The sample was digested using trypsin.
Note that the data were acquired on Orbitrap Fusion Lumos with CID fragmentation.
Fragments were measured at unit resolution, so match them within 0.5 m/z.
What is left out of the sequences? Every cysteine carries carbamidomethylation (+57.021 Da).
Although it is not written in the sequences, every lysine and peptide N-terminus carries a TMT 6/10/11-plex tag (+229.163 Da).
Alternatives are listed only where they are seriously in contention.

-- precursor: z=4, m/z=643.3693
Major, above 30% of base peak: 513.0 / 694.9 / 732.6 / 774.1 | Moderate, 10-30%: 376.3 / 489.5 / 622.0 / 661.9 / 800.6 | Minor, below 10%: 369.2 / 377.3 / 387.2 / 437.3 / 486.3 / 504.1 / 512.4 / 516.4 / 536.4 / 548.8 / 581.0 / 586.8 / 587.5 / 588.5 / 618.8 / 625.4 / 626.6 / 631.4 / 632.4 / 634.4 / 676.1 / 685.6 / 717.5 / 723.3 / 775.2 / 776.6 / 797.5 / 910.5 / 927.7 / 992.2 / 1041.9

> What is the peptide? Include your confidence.
EGM[+15.9949]FHHGVPIPVPPLEVLK
Assignment confidence: 0.99
Could also be: -

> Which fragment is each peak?
b12++ = 774.1; y7++ = 513.0; b17+++ = 694.9; b18+++ = 732.6; y1 = 376.3; y2 = 489.5; b16+++ = 661.9; b10++ = 676.1; b16++ = 992.2; y3 = 588.5; y6 = 927.7; y4 = 717.5; y1 isotope = 377.3

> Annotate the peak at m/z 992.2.
For m/z 992.2, the assignment is b16++: the first 16 residues (EGMFHHGVPIPVPPLE), charge 2+.

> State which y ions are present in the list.
y1, y2, y3, y4, y6 and y7.

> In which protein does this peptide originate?
Peregrin (BRPF1, P55201), residues 1111 to 1129.

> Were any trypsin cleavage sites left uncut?
No.